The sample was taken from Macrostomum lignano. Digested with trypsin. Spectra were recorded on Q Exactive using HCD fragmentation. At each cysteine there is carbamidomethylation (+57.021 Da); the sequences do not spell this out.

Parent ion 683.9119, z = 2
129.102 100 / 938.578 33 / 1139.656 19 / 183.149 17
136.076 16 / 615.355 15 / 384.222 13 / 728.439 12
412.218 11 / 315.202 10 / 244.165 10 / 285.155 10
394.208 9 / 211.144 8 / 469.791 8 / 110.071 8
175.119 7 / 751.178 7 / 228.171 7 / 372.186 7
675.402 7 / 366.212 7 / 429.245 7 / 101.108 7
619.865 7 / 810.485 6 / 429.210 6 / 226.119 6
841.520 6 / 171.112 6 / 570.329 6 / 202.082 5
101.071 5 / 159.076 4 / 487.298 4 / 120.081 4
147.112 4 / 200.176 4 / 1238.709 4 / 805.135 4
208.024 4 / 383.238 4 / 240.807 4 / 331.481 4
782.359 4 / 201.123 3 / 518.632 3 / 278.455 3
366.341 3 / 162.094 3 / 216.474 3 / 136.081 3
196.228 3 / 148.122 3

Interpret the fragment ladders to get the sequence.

Precursor neutral mass is 1365.809 Da (m/z 683.9119, charge state 2+).

Stepping through the y ions from the C-terminus, beginning from water plus a proton (19.018):
y1 147.112: +128.094 = K
y2 244.165: +97.053 = P
y4 487.298: +243.133 = perhaps D + K, or R + S (order unknown)
y5 615.355: +128.057 = Q
y6 728.439: +113.084 = L/I
y7 841.520: +113.081 = L/I
y8 938.578: +97.058 = P
y10 1139.656: +201.078 = perhaps N + S (order unknown)
y11 1238.709: +99.053 = V
Spacing between the final y ion and MH+: 128.11 = K

Start at 1.007 (a proton) and follow the b series from the N-terminus:
b2 228.171: +227.164 = perhaps K + V (order unknown)
b3 315.202: +87.031 = S
b4 429.245: +114.043 = N

These singly charged ions give only part of the sequence: KVSNPLLQ<gap 243.133>PK. Each L may be isoleucine.

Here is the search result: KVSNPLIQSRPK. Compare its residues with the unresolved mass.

SR accounts for the 243.133 gap (calc. 243.133).
Peptide mass: 1365.809 Da (calculated).

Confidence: 0.99
Fragment matches: 101.071 is immonium Q; 101.108 is a1; 129.102 is y1-H2O; 147.112 is y1; 200.176 is a2; 211.144 is b2-NH3; 228.171 is b2; 244.165 is y2; 315.202 is b3; 383.238 is y3-NH3; 412.218 is b4-NH3; 429.245 is b4; 469.791 is y8++; 487.298 is y4; 570.329 is y10++; 615.355 is y5; 619.865 is y11++; 675.402 is parent-NH3++; 728.439 is y6; 841.520 is y7; 938.578 is y8; 1139.656 is y10; 1238.709 is y11